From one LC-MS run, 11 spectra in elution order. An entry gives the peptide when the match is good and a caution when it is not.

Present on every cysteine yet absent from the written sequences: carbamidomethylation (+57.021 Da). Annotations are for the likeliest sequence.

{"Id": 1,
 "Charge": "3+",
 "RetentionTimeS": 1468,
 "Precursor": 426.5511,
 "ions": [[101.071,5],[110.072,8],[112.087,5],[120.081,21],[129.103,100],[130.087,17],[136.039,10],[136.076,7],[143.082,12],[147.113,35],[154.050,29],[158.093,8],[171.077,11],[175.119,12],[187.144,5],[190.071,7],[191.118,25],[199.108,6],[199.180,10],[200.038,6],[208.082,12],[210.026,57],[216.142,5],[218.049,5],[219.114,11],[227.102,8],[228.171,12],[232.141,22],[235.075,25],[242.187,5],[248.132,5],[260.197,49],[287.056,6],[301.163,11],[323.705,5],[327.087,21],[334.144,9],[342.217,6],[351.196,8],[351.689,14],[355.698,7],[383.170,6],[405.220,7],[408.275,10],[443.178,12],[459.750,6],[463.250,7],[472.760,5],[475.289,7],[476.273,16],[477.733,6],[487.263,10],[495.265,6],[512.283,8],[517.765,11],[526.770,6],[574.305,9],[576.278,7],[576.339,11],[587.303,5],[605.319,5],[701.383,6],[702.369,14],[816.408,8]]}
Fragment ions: 147.113 y1 | 260.197 y2 | 476.273 y4 | 605.319 y5 | 702.369 y6 | 351.689 y6 2+ | 816.408 y7 | 472.760 y8 2+ | 235.075 b2 | 334.144 b3 | 576.278 b5 | 129.103 y1-H2O | 130.087 y1-NH3 | 242.187 y2-H2O | 587.303 y5-H2O | 171.077 b2-CH4SO | 512.283 b5-CH4SO | 405.220 prec-CH4SO 3+ | 342.217 VKN internal | 443.178 PETN(deam) internal
Best match: SM(ox)VKNPETN(deam)LK, probability 0.98

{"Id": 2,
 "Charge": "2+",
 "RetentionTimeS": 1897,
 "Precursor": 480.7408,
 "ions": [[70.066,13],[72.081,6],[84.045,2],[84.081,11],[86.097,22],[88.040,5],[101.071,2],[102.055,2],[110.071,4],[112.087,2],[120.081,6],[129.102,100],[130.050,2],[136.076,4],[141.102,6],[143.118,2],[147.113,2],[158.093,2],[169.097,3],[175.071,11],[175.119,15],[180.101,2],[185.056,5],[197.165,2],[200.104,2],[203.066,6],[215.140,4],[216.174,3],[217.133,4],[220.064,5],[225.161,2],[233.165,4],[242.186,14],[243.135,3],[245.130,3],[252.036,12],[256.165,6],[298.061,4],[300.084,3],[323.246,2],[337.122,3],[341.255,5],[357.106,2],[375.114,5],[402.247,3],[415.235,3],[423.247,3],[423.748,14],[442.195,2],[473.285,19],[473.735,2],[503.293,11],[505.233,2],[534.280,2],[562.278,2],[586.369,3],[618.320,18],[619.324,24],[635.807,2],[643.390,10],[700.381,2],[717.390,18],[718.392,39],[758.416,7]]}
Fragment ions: 175.119 y1 | 402.247 y3 | 473.285 y4 | 586.369 y5 | 643.390 y6 | 758.416 y7 | 203.066 b2 | 375.114 b4 | 158.093 y1-NH3 | 185.056 b2-H2O | 300.084 b3-H2O | 357.106 b4-H2O | 88.040 a1 | 175.071 a2 | 72.081 Imm-V | 84.045 Imm-Q-NH3 | 86.097 Imm-L/I | 101.071 Imm-Q | 112.087 Imm-R-NH3
Best match: DSN(deam)GIAQVR, probability 0.99

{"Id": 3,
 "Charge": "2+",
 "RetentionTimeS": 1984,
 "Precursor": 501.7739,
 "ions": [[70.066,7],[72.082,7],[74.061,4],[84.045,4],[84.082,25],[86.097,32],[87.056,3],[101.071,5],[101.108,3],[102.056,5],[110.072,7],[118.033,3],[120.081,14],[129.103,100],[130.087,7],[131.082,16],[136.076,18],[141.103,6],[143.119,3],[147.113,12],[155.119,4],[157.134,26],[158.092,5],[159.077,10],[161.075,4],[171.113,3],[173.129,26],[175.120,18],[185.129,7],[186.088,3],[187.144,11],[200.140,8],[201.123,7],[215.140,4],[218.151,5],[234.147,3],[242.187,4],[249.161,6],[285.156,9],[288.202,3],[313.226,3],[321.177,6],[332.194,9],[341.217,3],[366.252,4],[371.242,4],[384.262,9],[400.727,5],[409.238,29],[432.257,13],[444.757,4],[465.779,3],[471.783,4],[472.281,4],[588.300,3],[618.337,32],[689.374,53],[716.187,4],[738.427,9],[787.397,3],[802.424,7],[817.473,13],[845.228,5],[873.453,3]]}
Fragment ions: nothing assigned
Best match: no confident match

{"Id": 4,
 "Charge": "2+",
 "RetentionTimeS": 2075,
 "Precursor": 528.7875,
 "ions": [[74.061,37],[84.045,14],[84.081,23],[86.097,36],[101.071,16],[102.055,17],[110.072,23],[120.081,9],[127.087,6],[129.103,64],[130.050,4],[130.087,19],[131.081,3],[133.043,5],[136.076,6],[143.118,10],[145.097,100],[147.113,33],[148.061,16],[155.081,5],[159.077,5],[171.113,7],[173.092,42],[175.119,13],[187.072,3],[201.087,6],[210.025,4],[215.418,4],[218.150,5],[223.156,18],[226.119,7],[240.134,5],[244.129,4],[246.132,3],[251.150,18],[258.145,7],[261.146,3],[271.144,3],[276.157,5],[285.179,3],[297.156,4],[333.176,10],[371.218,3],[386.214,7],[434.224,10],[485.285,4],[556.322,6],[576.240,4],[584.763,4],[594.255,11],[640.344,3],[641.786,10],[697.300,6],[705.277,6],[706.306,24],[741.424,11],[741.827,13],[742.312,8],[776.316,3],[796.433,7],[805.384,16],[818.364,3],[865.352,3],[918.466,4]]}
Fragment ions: 148.061 y1 | 261.146 y2 | 640.344 b6 | 796.433 b8 | 130.050 y1-H2O | 84.045 Imm-E-H2O | 84.081 Imm-K-NH3 | 86.097 Imm-L/I | 102.055 Imm-E
Best match: KPNVSNVGLE, probability 0.40

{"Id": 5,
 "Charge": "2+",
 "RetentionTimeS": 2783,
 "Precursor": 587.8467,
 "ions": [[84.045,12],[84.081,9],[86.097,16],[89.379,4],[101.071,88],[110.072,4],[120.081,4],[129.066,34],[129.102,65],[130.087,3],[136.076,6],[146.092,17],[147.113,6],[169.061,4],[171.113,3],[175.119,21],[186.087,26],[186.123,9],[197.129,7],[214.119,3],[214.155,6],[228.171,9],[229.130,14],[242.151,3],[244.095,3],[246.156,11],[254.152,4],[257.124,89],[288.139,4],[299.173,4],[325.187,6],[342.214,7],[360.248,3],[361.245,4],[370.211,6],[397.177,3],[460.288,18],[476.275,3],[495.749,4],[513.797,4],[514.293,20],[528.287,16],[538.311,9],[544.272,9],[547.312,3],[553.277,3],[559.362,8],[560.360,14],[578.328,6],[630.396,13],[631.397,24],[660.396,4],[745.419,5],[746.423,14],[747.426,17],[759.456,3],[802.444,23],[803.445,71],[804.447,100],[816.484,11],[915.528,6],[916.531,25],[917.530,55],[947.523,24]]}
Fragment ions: 147.113 y1 | 361.245 y3 | 476.275 y4 | 547.312 y5 | 660.396 y6 | 759.456 y7 | 816.484 y8 | 947.523 y9 | 538.311 y10 2+ | 228.171 b2 | 129.102 y1-H2O | 130.087 y1-NH3 | 84.081 Imm-K-NH3 | 86.097 Imm-L/I
Best match: VKMGVLADTLK, probability 0.90

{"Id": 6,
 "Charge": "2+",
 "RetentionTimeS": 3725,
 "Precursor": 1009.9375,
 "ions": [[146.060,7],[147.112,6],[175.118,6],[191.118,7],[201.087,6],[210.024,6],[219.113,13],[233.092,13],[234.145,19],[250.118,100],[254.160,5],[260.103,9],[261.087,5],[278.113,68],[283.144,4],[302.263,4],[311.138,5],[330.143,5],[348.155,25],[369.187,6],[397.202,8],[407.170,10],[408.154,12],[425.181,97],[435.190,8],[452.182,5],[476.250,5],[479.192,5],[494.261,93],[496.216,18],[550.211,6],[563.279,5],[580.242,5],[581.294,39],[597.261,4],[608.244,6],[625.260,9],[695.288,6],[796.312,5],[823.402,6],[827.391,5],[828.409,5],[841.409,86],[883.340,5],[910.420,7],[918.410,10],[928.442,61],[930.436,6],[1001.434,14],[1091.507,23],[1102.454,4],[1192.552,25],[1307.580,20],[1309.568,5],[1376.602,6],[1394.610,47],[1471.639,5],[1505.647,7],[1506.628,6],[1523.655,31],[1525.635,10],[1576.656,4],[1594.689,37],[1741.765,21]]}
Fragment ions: 147.112 y1 | 234.145 y2 | 494.261 y4 | 581.294 y5 | 841.409 y7 | 928.442 y8 | 1091.507 y9 | 1192.552 y10 | 1307.580 y11 | 1394.610 y12 | 1523.655 y13 | 1594.689 y14 | 1741.765 y15 | 278.113 b2 | 425.181 b3 | 496.216 b4 | 625.260 b5 | 476.250 y4-H2O | 563.279 y5-H2O | 823.402 y7-H2O | 1376.602 y12-H2O | 1505.647 y13-H2O | 1506.628 y13-NH3 | 260.103 b2-H2O | 261.087 b2-NH3 | 407.170 b3-H2O | 408.154 b3-NH3 | 479.192 b4-NH3 | 250.118 a2 | 191.118 FA-CO internal | 201.087 AE internal | 219.113 FA internal | 283.144 YF-CO internal | 311.138 YF internal | 330.143 FAE-H2O internal | 348.155 FAE internal | 435.190 FAES internal
Best match: NYFAESDTYSPYSPYSK, probability 0.99

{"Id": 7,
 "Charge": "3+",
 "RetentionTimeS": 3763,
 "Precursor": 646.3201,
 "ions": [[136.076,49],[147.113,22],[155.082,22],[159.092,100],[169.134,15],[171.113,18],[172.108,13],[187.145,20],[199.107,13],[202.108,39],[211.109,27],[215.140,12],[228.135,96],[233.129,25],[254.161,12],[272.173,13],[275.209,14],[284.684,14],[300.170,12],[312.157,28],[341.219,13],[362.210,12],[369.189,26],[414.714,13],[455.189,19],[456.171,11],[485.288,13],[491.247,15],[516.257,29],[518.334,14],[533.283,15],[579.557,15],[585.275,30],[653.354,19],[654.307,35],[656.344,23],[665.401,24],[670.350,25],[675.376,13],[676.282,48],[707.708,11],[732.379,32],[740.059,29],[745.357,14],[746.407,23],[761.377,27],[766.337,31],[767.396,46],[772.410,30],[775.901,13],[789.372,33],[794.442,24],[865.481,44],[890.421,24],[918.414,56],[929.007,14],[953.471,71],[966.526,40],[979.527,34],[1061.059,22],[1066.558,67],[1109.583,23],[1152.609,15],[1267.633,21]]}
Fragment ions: 147.113 y1 | 275.209 y2 | 518.334 y5 | 665.401 y6 | 794.442 y7 | 865.481 y8 | 966.526 y9 | 1152.609 y10 | 1267.633 y11 | 732.379 y13 2+ | 775.901 y14 2+ | 767.396 y14-NH3 2+ | 455.189 b5-H2O | 456.171 b5-NH3 | 766.337 b8-H2O | 172.108 a2 | 312.157 PVD internal | 159.092 Imm-W
Best match: QAADSPVDWTAEFGSVKK as its M+1 isotope, probability 0.99

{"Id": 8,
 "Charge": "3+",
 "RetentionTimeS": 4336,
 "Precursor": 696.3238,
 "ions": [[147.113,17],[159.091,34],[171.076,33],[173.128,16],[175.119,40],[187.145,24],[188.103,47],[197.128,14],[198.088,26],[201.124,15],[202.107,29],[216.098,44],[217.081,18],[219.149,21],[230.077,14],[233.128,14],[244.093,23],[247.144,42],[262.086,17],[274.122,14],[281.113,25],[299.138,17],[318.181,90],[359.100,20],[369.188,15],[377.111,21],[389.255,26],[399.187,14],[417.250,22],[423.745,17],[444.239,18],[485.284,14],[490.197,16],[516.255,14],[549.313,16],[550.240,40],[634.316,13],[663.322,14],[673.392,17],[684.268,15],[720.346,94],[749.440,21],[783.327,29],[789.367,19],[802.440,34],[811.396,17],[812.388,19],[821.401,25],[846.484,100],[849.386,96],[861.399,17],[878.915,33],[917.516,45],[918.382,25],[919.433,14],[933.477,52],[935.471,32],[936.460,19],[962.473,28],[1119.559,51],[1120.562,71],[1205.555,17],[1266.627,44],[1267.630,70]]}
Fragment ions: 175.119 y1 | 550.240 y4 | 663.322 y5 | 720.346 y6 | 849.386 y7 | 962.473 y8 | 1205.555 y10 | 684.268 b6 | 783.327 b7 | 299.138 a2 | 230.077 GGN(deam) internal
Best match: YYGGN(deam)QVVDQIEGLCQSR, probability 0.60; else YYGGNQ(deam)VVDQIEGLCQSR, probability 0.35

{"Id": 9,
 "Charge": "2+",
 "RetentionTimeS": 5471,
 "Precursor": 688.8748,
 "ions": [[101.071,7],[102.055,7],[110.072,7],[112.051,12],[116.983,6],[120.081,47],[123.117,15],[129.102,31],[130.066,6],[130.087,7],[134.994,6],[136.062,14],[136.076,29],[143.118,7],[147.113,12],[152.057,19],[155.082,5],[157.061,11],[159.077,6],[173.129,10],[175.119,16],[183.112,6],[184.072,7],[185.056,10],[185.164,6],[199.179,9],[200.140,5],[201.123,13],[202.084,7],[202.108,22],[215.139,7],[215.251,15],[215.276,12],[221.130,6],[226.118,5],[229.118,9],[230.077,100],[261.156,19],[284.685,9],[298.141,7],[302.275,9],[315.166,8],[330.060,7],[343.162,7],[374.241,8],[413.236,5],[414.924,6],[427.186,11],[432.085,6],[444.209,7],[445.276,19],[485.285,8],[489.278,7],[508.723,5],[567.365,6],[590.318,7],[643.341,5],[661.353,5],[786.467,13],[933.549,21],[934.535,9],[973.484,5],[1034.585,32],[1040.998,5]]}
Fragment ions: 147.113 y1 | 261.156 y2 | 374.241 y3 | 445.276 y4 | 786.467 y7 | 933.549 y8 | 1034.585 y9 | 230.077 b2 | 343.162 b3 | 444.209 b4 | 129.102 y1-H2O | 130.087 y1-NH3 | 427.186 b4-NH3 | 202.084 a2 | 315.166 a3 | 201.123 N(deam)I-CO internal | 215.139 IT internal | 229.118 N(deam)I internal | 120.081 Imm-F
Best match: NN(deam)ITFDLIAINK, probability 0.70; else N(deam)NITFDLIAINK, probability 0.30

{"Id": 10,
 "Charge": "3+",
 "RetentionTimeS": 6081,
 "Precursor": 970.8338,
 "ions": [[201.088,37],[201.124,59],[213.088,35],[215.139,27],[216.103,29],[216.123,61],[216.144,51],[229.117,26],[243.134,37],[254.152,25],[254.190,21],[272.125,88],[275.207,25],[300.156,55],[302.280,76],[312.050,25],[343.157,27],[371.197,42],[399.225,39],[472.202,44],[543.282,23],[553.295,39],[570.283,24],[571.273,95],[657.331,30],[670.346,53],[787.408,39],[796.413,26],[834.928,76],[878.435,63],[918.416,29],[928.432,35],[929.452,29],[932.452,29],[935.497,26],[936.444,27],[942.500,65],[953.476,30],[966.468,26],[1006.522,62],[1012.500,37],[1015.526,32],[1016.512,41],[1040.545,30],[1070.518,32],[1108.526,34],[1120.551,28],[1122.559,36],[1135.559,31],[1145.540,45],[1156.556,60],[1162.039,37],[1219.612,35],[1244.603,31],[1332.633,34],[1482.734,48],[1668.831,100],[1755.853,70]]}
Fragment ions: 275.207 y2 | 553.295 y4 | 942.500 y7 | 1668.831 y14 | 834.928 y14 2+ | 1755.853 y15 | 878.435 y15 2+ | 272.125 b3 | 343.157 b4 | 472.202 b5 | 571.273 b6 | 670.346 b7 | 1040.545 b11 | 1482.734 y12-H2O | 300.156 VAE internal | 399.225 VAEV internal
Best match: GDVAEVVVEAALSPATENTIFEIYDKK as its M+2 isotope, probability 0.90

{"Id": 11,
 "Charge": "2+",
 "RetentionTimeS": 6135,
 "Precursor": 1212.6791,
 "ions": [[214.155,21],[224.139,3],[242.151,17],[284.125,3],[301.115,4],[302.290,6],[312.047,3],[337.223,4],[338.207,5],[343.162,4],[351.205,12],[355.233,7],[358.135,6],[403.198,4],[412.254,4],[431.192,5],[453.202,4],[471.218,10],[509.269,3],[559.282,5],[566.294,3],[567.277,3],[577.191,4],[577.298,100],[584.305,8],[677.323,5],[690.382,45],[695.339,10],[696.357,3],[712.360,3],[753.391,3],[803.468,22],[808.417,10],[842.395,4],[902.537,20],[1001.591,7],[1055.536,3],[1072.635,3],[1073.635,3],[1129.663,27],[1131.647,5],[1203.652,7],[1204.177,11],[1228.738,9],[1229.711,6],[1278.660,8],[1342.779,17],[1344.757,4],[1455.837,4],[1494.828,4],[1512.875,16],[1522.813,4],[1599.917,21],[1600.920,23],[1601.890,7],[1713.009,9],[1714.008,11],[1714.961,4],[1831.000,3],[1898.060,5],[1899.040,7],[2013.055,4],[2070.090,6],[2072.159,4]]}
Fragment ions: 351.205 y3 | 577.298 y5 | 690.382 y6 | 803.468 y7 | 902.537 y8 | 1001.591 y9 | 1072.635 y10 | 1129.663 y11 | 1228.738 y12 | 1342.779 y13 | 1455.837 y14 | 1512.875 y15 | 1599.917 y16 | 1713.009 y17 | 1898.060 y19 | 2070.090 y21 | 242.151 b2 | 355.233 b3 | 412.254 b4 | 584.305 b6 | 712.360 b7 | 1522.813 b16 | 559.282 y5-H2O | 224.139 b2-H2O | 337.223 b3-H2O | 338.207 b3-NH3 | 509.269 b5-H2O | 566.294 b6-H2O | 567.277 b6-NH3 | 695.339 b7-NH3 | 808.417 b8-NH3 | 1278.660 b13-NH3 | 1831.000 b19-NH3 | 214.155 a2 | 1494.828 a16 | 1203.652 prec-H2O 2+ | 1204.177 prec-NH3 2+ | 284.125 PEG internal | 301.115 N(deam)GQ internal | 343.162 LGN(deam)G internal | 358.135 GN(deam)GQ internal | 431.192 PEGF internal | 1073.635 y10 M+1 | 1600.920 y16 M+1 | 1714.008 y17 M+1
Best match: QILGN(deam)GQLSGLNVGAVVILPEGFK, probability 0.99

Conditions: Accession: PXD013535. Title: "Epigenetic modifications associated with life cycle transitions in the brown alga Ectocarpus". The sample under study is from Ectocarpus siliculosus. Recorded for this sample: strain: Ec32; material: histones from isolated nuclei; extract: acid-extracted histones, SDS-PAGE gel band, protease digest. Proteins were proteolysed with trypsin. Spectra from Q Exactive HF-X, fragmentation method HCD.